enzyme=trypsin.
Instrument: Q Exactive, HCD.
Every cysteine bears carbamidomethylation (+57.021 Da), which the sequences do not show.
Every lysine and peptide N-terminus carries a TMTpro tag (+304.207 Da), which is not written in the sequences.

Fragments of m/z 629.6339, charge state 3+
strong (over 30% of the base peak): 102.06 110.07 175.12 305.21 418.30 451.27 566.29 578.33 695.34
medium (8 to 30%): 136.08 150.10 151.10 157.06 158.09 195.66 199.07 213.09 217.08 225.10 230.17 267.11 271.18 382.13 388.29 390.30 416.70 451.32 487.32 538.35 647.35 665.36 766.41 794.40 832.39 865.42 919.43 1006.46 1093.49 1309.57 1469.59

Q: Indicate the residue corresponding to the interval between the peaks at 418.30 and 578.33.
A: Delta = 160.03; match: cysteine (C) with carbamidomethylation (residue mass 160.03).

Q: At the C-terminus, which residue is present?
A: Arginine (R).

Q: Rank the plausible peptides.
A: ICSESSSHEDYIR (prob. 99%)

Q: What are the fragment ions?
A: 102.06 (Imm-E), 110.07 (Imm-H), 136.08 (Imm-Y), 158.09 (y1-17), 175.12 (y1), 199.07 (int(SE-18)), 217.08 (int(SE)), 225.10 (int(SH)), 267.11 (int(HE)), 271.18 (y2-17), 305.21 (whole tag), 382.13 (int(HED)), 390.30 (a1), 416.70 (y6(2+)), 418.30 (b1), 451.27 (y3), 566.29 (y4), 578.33 (b2), 647.35 (b3-18), 665.36 (b3), 695.34 (y5), 766.41 (a4), 794.40 (b4), 832.39 (y6), 919.43 (y7), 1006.46 (y8), 1093.49 (y9), 1309.57 (y11), 1469.59 (y12)

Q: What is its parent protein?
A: Biliverdin reductase A (BLVRA, P53004), residues 73 to 85.